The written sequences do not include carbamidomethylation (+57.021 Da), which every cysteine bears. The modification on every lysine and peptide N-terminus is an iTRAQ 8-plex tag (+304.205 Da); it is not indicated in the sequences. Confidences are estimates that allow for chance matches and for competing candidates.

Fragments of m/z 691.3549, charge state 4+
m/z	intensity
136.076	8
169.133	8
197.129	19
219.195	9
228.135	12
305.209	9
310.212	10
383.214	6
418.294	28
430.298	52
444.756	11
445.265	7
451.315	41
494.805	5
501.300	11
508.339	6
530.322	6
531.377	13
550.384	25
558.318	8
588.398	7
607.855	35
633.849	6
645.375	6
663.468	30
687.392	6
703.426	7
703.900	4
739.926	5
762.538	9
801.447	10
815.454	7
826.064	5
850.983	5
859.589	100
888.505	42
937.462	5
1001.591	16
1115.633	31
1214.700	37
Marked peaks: y(1) 451.315; y(2) 508.339; y(4)++ 383.214; y(6) 937.462; b(1) 418.294; b(4) 687.392; b(5) 815.454; Y immonium 136.076; tag ion 305.209
Peptide matches:
* LPDGQPFGNVYSFVDGPCGK 0.90
Molecular formula: C111[13C]14H188N30[15N]2O36S | From protein: CREG-like beta-barrel domain-containing protein (PTTT1_LOCUS20272, A0A8J9T292) | Position in protein: 60-79 | Protein's organism: Phaeodactylum tricornutum | Neutral mass: 2761.390 Da

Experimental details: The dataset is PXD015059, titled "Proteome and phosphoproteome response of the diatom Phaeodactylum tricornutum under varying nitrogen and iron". The analysed material came from Phaeodactylum tricornutum. Sample details: material: cells. Digestion protease: trypsin. The instrument used was LTQ Orbitrap Velos.